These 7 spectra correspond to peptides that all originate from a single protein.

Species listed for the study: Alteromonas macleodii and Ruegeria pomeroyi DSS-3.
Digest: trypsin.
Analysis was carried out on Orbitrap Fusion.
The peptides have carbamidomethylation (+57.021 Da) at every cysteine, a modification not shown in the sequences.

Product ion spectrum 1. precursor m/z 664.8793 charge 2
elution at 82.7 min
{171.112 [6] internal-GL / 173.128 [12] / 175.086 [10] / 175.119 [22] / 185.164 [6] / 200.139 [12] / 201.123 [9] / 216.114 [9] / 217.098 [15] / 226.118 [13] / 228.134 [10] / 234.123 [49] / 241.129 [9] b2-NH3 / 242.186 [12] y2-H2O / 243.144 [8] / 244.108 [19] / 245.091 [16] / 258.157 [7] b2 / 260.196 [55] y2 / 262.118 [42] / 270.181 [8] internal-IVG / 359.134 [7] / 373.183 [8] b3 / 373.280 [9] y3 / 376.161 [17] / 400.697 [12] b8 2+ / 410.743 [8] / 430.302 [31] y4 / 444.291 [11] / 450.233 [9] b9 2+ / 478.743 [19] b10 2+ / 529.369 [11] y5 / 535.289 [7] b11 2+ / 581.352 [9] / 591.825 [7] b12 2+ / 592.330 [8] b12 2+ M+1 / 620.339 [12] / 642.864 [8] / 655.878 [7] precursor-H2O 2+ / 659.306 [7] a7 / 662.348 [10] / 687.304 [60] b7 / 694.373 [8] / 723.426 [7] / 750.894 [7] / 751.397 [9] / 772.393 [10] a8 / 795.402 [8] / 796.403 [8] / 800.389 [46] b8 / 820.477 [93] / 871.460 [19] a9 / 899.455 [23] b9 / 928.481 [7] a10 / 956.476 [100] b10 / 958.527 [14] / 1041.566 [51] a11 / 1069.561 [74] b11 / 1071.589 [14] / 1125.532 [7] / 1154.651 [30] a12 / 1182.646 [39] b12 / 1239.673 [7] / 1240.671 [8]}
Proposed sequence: TRDGGAEIVGLLK (prob. 0.99)

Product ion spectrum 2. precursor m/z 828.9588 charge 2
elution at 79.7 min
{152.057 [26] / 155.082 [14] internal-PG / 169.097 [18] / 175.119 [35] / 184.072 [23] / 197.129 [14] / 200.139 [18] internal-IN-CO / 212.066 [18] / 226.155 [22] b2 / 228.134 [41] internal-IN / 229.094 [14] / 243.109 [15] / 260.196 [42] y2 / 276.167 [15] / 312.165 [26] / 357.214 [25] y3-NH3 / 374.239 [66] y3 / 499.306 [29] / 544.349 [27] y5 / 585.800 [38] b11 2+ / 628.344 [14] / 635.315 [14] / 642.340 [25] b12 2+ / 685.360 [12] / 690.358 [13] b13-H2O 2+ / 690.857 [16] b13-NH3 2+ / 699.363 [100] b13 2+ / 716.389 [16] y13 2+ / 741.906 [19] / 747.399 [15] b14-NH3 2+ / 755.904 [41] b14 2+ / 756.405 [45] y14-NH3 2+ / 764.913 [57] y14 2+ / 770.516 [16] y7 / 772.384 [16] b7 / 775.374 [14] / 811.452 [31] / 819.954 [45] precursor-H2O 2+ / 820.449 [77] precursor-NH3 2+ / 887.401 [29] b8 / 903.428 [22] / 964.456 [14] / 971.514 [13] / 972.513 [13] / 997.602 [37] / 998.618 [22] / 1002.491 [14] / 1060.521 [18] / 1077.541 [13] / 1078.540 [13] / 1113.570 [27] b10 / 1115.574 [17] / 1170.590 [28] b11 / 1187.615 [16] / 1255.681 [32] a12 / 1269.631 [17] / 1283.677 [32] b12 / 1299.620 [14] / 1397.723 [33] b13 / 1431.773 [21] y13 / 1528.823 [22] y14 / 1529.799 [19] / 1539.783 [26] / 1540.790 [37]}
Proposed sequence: KPGMSRDDLLGINLK (prob. 0.99)

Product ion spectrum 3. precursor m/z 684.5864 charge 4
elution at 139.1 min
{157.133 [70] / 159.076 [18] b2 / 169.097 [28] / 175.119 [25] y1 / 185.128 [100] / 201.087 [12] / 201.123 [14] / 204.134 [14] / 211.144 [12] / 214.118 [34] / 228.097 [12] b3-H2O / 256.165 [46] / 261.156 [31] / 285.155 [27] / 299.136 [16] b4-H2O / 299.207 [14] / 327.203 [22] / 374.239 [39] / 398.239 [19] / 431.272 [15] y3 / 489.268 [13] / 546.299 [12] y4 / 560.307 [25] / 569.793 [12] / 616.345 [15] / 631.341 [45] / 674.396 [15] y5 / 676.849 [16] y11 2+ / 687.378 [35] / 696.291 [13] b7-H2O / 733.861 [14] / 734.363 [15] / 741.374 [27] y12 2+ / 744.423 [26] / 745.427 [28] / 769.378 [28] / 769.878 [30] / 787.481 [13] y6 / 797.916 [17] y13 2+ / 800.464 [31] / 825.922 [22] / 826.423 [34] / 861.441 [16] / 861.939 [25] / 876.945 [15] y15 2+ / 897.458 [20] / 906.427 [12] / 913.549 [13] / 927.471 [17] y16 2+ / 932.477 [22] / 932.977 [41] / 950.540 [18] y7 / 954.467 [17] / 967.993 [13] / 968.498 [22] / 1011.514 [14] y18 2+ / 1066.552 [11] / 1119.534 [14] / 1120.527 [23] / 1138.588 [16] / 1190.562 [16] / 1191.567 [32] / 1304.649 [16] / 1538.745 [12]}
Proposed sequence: TGSAYYAPATSAIEMAEAYLKDQKR (prob. 0.99)

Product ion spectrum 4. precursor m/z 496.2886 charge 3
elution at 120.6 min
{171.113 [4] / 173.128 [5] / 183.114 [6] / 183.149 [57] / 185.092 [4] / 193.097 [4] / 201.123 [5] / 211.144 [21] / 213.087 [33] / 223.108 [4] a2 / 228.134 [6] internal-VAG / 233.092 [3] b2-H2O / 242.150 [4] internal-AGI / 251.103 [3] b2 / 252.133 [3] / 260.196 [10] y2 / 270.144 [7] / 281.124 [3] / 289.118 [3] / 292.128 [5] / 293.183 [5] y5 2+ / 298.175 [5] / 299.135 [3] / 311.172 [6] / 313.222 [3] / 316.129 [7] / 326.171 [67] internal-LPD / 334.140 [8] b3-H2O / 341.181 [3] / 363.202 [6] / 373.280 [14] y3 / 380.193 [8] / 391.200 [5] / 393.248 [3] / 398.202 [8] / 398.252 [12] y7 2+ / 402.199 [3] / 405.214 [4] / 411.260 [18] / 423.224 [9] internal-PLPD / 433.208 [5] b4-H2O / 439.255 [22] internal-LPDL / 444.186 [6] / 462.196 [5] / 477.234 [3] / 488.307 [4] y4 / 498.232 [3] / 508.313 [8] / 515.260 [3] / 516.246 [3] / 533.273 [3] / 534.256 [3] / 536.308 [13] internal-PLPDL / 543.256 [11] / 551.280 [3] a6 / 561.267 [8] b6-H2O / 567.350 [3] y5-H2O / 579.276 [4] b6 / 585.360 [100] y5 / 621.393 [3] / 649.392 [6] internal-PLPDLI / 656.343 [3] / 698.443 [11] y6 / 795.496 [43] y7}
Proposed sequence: YSTVAGIPLPDLIK (prob. 0.99)

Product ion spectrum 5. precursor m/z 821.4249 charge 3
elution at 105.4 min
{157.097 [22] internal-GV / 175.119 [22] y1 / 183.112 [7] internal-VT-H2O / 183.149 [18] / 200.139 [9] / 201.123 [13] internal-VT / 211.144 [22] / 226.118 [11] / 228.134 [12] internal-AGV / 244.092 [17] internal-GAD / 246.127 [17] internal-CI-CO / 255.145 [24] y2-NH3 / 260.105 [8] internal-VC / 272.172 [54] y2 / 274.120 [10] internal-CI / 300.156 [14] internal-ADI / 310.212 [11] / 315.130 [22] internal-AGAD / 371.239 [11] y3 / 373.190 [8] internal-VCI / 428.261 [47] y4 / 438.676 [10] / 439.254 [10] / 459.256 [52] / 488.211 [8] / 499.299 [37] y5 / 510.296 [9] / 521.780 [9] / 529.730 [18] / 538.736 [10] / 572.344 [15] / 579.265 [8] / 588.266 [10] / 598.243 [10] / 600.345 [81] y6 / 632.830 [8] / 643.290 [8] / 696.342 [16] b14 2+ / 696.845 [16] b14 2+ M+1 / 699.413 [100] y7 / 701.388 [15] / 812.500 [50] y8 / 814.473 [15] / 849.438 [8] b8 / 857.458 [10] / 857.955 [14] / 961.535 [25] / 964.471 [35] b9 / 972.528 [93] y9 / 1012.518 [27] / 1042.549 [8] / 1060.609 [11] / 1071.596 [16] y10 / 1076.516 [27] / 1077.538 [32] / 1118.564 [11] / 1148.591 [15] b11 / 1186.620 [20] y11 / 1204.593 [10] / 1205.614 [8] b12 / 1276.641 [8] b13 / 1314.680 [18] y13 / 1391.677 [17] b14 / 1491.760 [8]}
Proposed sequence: LKGTQSYADIAGADVCIVTAGVPR (prob. 0.99)

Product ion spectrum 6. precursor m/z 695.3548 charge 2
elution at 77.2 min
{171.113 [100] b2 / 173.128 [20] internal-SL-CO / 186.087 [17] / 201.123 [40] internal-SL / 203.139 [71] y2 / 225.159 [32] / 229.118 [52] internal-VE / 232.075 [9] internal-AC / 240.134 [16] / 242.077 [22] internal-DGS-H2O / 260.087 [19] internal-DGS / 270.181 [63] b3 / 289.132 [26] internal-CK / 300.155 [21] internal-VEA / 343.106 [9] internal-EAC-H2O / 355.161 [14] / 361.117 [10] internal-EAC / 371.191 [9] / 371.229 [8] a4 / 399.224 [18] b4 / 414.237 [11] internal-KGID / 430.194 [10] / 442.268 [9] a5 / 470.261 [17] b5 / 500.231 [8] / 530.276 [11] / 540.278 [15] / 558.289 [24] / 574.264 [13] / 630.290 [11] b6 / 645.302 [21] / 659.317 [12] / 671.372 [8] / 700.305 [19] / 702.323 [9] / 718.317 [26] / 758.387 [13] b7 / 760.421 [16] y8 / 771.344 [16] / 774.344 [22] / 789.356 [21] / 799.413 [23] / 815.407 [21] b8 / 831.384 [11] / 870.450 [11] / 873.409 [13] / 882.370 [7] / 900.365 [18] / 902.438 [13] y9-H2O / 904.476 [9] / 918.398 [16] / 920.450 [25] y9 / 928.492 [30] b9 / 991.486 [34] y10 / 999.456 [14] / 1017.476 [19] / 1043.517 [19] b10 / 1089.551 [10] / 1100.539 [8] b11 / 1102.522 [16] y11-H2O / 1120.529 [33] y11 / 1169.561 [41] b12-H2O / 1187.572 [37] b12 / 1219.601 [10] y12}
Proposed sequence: GLVEACKGIDGSLA (prob. 0.99)

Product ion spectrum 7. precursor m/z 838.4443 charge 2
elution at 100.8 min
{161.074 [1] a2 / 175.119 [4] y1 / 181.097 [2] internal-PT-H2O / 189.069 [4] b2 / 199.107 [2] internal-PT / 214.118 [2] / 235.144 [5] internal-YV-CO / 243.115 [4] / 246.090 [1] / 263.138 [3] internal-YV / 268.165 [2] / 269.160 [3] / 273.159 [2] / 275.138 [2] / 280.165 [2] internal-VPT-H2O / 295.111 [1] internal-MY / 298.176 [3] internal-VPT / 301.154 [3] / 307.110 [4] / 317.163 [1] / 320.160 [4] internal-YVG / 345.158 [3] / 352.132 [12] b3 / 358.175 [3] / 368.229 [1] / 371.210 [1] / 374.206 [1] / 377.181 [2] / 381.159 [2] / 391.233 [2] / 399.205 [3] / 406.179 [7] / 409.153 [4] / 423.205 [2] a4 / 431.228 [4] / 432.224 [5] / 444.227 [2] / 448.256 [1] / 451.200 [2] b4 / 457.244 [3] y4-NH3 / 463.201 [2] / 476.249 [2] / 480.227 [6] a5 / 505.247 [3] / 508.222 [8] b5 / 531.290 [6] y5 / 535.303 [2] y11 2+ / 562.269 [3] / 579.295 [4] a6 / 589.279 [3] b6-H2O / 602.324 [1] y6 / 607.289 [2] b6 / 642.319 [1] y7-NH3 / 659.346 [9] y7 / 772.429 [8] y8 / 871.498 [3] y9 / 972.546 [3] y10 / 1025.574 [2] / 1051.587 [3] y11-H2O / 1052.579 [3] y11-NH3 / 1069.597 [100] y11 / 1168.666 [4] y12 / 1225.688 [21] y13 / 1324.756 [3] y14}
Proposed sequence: GMYVGVPTVIGAGGIER (prob. 0.99)

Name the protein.
Malate dehydrogenase (mdh, Q5LXE1, Ruegeria pomeroyi).

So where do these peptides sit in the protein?
LKGTQSYADIAGADVCIVTAGVPR (60-83), KPGMSRDDLLGINLK (84-98), YSTVAGIPLPDLIK (186-199), TRDGGAEIVGLLK (215-227), TGSAYYAPATSAIEMAEAYLKDQKR (228-252), GMYVGVPTVIGAGGIER (268-284), GLVEACKGIDGSLA (307-320).

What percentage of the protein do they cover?
Residues covered: 122; residues in the protein: 320; coverage: 38%.